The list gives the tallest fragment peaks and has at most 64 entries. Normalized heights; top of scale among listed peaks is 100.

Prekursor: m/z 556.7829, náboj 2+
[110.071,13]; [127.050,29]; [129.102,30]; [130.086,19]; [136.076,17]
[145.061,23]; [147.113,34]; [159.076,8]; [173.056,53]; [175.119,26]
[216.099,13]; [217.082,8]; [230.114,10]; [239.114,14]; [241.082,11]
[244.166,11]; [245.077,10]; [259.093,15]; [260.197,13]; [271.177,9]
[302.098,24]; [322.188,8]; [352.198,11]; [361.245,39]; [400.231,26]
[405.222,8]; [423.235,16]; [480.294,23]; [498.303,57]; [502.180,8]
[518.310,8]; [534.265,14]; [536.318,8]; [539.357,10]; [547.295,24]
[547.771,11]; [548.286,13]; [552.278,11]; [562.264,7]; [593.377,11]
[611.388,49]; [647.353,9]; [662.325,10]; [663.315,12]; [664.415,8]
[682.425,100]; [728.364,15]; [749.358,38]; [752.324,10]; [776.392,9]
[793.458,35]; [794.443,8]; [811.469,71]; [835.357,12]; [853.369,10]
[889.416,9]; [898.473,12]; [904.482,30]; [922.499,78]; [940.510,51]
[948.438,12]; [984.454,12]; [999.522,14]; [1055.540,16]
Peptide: GDEEALHTLK
Reliability: 99%
Not ruled out: nothing close
Modifications: none; Theoretical neutral mass: 1111.5510 Da; Mass error: +0.3 ppm; Explained intensity: 67%; Bond coverage: 9 of 9; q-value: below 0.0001; Observed mass: 1111.551 Da
Annotation:
[110.071,13] [H immonium]; [127.050,29] [unassigned]; [129.102,30] [y1-H2O]; [130.086,19] [y1-NH3]; [136.076,17] [unassigned]
[145.061,23] [a2]; [147.113,34] [y1]; [159.076,8] [unassigned]; [173.056,53] [b2]; [175.119,26] [unassigned]
[216.099,13] [unassigned]; [217.082,8] [int DE-CO]; [230.114,10] [unassigned]; [239.114,14] [int HT]; [241.082,11] [int EE-H2O]
[244.166,11] [unassigned]; [245.077,10] [int DE]; [259.093,15] [int EE]; [260.197,13] [y2]; [271.177,9] [unassigned]
[302.098,24] [b3]; [322.188,8] [int ALH]; [352.198,11] [int LHT]; [361.245,39] [y3]; [400.231,26] [unassigned]
[405.222,8] [unassigned]; [423.235,16] [int ALHT]; [480.294,23] [y4-H2O]; [498.303,57] [y4]; [502.180,8] [b5]
[518.310,8] [unassigned]; [534.265,14] [unassigned]; [536.318,8] [unassigned]; [539.357,10] [unassigned]; [547.295,24] [unassigned]
[547.771,11] [unassigned]; [548.286,13] [unassigned]; [552.278,11] [unassigned]; [562.264,7] [unassigned]; [593.377,11] [y5-H2O]
[611.388,49] [y5]; [647.353,9] [unassigned]; [662.325,10] [unassigned]; [663.315,12] [unassigned]; [664.415,8] [y6-H2O]
[682.425,100] [y6]; [728.364,15] [unassigned]; [749.358,38] [unassigned]; [752.324,10] [b7]; [776.392,9] [unassigned]
[793.458,35] [y7-H2O]; [794.443,8] [y7-NH3]; [811.469,71] [y7]; [835.357,12] [b8-H2O]; [853.369,10] [b8]
[889.416,9] [unassigned]; [898.473,12] [unassigned]; [904.482,30] [unassigned]; [922.499,78] [y8-H2O]; [940.510,51] [y8]
[948.438,12] [b9-H2O]; [984.454,12] [unassigned]; [999.522,14] [unassigned]; [1055.540,16] [y9]
Probable second peptide in the scan: TGGM[Oxidation]SDFPQR (2+), giving 159.076 [b2], 175.119 [y1], 216.099 [b3], 400.231 [y3], 547.295 [y4], 662.325 [y5], 749.358 [y6]

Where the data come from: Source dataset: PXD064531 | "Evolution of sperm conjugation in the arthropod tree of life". Conditions of this sample: organism: Cuerna striata; material: spermatostyles (pooled from several males); extract: SDS-PAGE gel slice, in-gel tryptic digest; fraction: gel slice 2. The enzyme used for digestion was trypsin. Mass spectrometer: Orbitrap Fusion Lumos.